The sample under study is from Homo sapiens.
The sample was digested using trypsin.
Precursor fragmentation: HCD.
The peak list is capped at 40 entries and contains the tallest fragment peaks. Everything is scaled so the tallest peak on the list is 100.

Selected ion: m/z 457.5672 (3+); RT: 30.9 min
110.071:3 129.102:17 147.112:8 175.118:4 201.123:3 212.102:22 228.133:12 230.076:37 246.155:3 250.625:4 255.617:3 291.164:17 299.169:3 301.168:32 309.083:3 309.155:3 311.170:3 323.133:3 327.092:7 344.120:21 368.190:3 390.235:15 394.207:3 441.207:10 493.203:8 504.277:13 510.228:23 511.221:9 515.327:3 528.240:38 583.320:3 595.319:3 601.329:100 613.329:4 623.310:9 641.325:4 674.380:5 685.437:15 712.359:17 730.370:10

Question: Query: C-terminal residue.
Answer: Lysine, i.e. K.

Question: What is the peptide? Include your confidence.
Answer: NPTQSLEPNVGSK (very strong)

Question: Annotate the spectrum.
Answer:
147.112: y(1)
291.164: y(3)
390.235: y(4)
504.277: y(5)
601.329: y(6)
301.168: y(6)^2
730.370: y(7)
212.102: b(2)
441.207: b(4)
528.240: b(5)
641.325: b(6)
129.102: y(1)-H2O
583.320: y(6)-H2O
712.359: y(7)-H2O
510.228: b(5)-H2O
623.310: b(6)-H2O
613.329: a(6)
201.123: internal SL
311.170: internal PNV
368.190: internal PNVG

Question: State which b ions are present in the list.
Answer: b2, b4, b5 and b6.

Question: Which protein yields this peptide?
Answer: Protein FAM171B (FAM171B, Q6P995), residues 480 to 492.

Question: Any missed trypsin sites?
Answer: None were missed.